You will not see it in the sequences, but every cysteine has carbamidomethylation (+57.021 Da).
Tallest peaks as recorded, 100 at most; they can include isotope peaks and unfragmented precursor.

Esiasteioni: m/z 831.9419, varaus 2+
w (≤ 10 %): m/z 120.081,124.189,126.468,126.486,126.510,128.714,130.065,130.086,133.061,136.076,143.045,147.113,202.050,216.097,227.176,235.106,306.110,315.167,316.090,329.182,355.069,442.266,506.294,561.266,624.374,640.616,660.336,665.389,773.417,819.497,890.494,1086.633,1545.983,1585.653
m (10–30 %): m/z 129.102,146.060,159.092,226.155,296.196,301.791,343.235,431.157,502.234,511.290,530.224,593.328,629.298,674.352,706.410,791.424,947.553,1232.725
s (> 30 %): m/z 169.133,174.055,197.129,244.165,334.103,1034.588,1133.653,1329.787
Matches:
- DW[Dioxidation]PVVSQILSYVPK [strong]
Chemical formula: C78H119N17O23
Theoretical neutral mass: 1661.8665 Da
Error: +1.7 ppm
Matched intensity: 77%
Bond coverage: 12 of 13
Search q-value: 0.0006
Peak labels: 129.102: y1-H2O; 130.086: y1-NH3; 136.076: immonium Y; 147.113: y1; 159.092: immonium W; 169.133: int. PV-CO; 197.129: int. PV; 216.097: int. SQ; 226.155: y2-H2O; 227.176: int. IL; 244.165: y2; 296.196: int. PVV; 306.110: a2; 315.167: int. VSQ; 316.090: b2-H2O; 329.182: int. SQI; 334.103: b2; 343.235: y3; 431.157: b3; 442.266: int. SQIL; 506.294: y4; 511.290: int. PVVSQ; 530.224: b4; 593.328: y5; 624.374: int. PVVSQI; 629.298: b5; 665.389: y12^2+; 706.410: y6; 819.497: y7; 947.553: y8; 1034.588: y9; 1133.653: y10; 1232.725: y11; 1329.787: y12

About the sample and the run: The sample was taken from Sordaria macrospora. Experimental condition: strain: R19027 (wild type); genotype: wild type; genome: PRJNA391581; material: mycelium; time: 7 days; medium: BMM liquid medium; method: trypsin digestion, pH 8. Proteolysis: trypsin.